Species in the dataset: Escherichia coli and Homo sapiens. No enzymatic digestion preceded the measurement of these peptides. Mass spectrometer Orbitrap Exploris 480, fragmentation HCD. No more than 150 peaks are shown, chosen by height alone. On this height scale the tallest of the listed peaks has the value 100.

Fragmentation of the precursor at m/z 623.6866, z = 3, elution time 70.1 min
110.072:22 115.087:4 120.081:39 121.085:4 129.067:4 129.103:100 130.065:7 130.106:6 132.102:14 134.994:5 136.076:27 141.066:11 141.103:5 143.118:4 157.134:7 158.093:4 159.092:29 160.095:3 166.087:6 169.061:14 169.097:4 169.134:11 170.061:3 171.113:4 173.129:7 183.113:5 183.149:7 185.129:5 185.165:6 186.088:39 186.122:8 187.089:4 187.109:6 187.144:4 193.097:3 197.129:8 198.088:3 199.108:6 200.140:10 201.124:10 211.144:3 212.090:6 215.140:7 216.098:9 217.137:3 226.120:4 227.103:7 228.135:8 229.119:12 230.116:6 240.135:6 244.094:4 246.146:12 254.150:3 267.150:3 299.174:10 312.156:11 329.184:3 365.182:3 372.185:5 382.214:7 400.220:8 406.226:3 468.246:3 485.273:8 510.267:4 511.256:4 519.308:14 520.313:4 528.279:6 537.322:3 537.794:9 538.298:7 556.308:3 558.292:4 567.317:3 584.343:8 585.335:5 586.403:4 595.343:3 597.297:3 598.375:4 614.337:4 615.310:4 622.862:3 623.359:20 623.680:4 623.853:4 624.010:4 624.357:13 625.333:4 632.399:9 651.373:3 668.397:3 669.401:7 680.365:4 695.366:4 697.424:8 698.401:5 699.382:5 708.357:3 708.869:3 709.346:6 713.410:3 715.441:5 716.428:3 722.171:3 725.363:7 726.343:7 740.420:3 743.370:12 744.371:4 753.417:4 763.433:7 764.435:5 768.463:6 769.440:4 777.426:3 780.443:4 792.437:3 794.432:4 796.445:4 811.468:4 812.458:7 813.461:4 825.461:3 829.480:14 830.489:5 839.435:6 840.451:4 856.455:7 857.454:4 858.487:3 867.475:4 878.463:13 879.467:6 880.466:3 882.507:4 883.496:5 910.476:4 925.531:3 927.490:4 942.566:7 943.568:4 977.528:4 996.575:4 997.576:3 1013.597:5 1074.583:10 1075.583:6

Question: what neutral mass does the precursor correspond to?
The value is 1868.038 Da, the product of (m/z − 1.00728) and 3.

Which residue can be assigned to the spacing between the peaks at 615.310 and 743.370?
The residue matching the gap of 128.060 is glutamine (Q), residue mass 128.059.

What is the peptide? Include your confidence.
ANLTQSQIALNEKLVNL 99%

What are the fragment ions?
b2 at 186.088 | y7 at 829.480 | y1 at 132.102 | b2-NH3 at 169.061 | y2 at 246.146 | y2-NH3 at 229.119 | b7 at 743.370 | b3 at 299.174 | y2-H2O at 228.135 | y6-H2O at 697.424 | b4 at 400.220 | internal LNEK at 485.273 | b7-H2O at 725.363 | y8 at 942.566 | b8 at 856.455 | b7-NH3 at 726.343 | b15++ at 812.458 | b4-H2O at 382.214 | b8-NH3 at 839.435 | b5 at 528.279 | y9 at 1013.597 | y7 13C at 830.489 | y6 at 715.441 | y7-H2O at 811.468 | b7 13C at 744.371 | b5-H2O at 510.267 | b9 at 927.490 | b6 at 615.310 | a2 at 158.093 | y8 13C at 943.568 | y9-NH3 at 996.575 | b2 13C at 187.089 | b5-NH3 at 511.256 | b8 13C at 857.454 | y9-NH3 13C at 997.576 | y8-NH3 at 925.531 | b6-H2O at 597.297 | internal NLT at 329.184 | y14-NH3++ at 777.426

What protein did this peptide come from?
Eukaryotic translation initiation factor 3 subunit F (EIF3F, O00303, Homo sapiens), residues 341 to 357.

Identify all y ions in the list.
y1, y2, y6, y7, y8 and y9.